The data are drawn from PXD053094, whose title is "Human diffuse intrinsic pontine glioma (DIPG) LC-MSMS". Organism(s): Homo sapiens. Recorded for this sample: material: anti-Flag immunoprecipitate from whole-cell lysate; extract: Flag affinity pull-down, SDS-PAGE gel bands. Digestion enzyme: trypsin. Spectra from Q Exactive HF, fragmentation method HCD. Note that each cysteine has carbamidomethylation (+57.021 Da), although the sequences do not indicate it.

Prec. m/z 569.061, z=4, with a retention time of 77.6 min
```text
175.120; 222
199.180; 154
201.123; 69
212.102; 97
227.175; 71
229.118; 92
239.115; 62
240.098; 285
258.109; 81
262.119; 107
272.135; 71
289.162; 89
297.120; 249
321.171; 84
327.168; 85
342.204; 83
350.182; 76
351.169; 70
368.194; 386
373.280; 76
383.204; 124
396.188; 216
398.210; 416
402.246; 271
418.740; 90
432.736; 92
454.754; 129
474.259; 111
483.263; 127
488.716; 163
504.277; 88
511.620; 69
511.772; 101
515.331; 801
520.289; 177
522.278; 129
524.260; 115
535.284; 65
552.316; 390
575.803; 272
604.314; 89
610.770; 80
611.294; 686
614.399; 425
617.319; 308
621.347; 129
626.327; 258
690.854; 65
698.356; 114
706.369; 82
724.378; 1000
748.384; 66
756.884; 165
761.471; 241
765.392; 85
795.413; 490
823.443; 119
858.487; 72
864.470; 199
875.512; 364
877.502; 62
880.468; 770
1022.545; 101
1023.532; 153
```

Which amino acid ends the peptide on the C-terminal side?
Arginine (R).

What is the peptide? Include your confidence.
1. IRDHVSGVTGQTFNFVLINR: confident, 99%

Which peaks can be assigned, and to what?
- y1, 175.12
- internal LI-CO, 199.18
- internal VT, 201.12
- internal LI, 227.18
- internal FN, 262.12
- y2-NH3, 272.14
- y2, 289.16
- b3-NH3, 368.19
- b7 2+, 383.20
- y3, 402.25
- b8 2+, 432.74
- b9-H2O 2+, 474.26
- b9 2+, 483.26
- b10 2+, 511.77
- y4, 515.33
- b4, 522.28
- b11 2+, 575.80
- b5-NH3, 604.31
- y5, 614.40
- b12-H2O 2+, 617.32
- b5, 621.35
- b12 2+, 626.33
- b13-H2O 2+, 690.85
- b7-NH3, 748.38
- b14 2+, 756.88
- y6, 761.47
- b7, 765.39
- y7-NH3, 858.49
- b8, 864.47
- y7, 875.51
- b10, 1022.55

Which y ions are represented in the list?
y1, y2, y3, y4, y5, y6 and y7.

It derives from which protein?
DNA oxidative demethylase ALKBH2 (ALKBH2, Q6NS38), residues 141 to 160.

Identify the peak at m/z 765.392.
That's b7 at m/z 765.392, in other words the first 7 residues (IRDHVSG), charge 1+.

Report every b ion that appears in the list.
b4, b5, b7, b8, b9, b10, b11, b12 and b14.